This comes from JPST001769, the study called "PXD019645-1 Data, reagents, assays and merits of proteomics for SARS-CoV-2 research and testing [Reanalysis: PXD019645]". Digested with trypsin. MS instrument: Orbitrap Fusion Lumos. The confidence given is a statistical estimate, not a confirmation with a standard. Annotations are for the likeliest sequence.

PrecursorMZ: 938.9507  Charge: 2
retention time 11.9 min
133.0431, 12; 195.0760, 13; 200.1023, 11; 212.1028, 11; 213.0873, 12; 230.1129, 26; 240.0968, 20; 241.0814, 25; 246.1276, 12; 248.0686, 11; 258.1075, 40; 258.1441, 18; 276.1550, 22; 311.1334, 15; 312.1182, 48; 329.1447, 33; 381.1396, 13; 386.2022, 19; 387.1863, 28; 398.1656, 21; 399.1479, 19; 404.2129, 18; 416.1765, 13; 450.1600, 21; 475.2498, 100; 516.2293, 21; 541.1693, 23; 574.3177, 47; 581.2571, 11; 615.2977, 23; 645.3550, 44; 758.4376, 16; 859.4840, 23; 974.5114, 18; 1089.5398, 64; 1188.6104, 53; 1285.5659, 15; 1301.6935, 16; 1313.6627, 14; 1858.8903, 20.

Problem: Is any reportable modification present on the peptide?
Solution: Yes. To be listed: carbamidomethylation on C5.

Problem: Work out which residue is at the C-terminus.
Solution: Lysine, symbol K.

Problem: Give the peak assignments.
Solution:
  475.2498 y4
  1089.5398 y10
  1188.6104 y11
  312.1182 b3-NH3
  574.3177 y5
  645.3550 y6
  258.1075 b2
  329.1447 b3
  387.1863 y3-NH3
  230.1129 a2
  241.0814 b2-NH3
  859.4840 y8
  276.1550 y2
  398.1656 b4-H2O
  240.0968 b2-H2O
  399.1479 b4-NH3
  386.2022 y3-H2O
  404.2129 y3
  258.1441 y2-H2O
  974.5114 y9
  758.4376 y7
  1301.6935 y12
  311.1334 b3-H2O
  1285.5659 b12-H2O
  416.1765 b4
  133.0431 imm. C(cam)
  200.1023 internal-AQ
  248.0686 internal-SC[Carbamidomethyl]

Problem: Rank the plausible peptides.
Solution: {"QEASC[Carbamidomethyl]LVDDTLAVAQEK": "very strong, 99%"}

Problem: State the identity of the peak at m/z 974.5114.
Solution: m/z 974.5114 is labelled y9, which refers to the last 9 residues (DTLAVAQEK), charge 1+.